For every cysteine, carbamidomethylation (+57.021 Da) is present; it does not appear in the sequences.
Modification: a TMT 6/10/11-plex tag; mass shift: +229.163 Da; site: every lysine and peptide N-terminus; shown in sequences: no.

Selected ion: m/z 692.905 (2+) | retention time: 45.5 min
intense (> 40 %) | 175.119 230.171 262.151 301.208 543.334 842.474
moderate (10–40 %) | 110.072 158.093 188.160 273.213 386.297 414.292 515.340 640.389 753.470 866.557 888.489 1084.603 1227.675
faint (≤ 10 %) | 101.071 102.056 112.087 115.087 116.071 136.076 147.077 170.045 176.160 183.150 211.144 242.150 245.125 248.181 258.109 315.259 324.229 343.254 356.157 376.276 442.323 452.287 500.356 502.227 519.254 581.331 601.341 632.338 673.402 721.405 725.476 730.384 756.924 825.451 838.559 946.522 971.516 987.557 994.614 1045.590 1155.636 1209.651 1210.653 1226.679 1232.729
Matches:
#1 ALEPLLQESR (prob. 0.99)
Calculated monoisotopic mass: 1383.7925 Da | Intensity explained: 76% | Bond coverage: 9 of 9 | Protein: Pentraxin-related protein PTX3 (Ptx3, P48759) | Taxon: Mus musculus | Measured neutral mass: 1383.795 Da | Order not fixed by the main ion series: none
Peak identities: 230.171 intact tag | 543.334 b3+ | 262.151 y2+ | 842.474 y7+ | 301.208 b1+ | 175.119 y1+ | 414.292 b2+ | 753.470 b5+ | 273.213 a1+ | 158.093 y1-NH3+ | 866.557 b6+ | 640.389 b4+ | 515.340 a3+ | 386.297 a2+ | 1084.603 y9+ | 245.125 y2-NH3+ | 112.087 imm(R-NH3) | 211.144 int PL | 725.476 a5+ | 242.150 int LQ | 825.451 y7-NH3+ | 183.150 int PL-CO | 971.516 y8+ | 452.287 int PLLQ | 994.614 b7+ | 101.071 imm(Q) | 581.331 int PLLQE | 632.338 y5+ | 519.254 y4+ | 324.229 int PLL | 258.109 int QE | 102.056 imm(E) | 502.227 y4-NH3+ | 838.559 a6+

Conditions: The sample analysed here came from Mus musculus. Conditions of this sample: strain: C57BL/6 background; material: tibialis anterior muscle; health: mixed: healthy and Duchenne muscular dystrophy models; multiplexed genotypes: wild type, mdx, mdx52 (3 mice each); fraction: IEF fraction 49. Digestion protease: trypsin. Spectra from Q Exactive, fragmentation method HCD.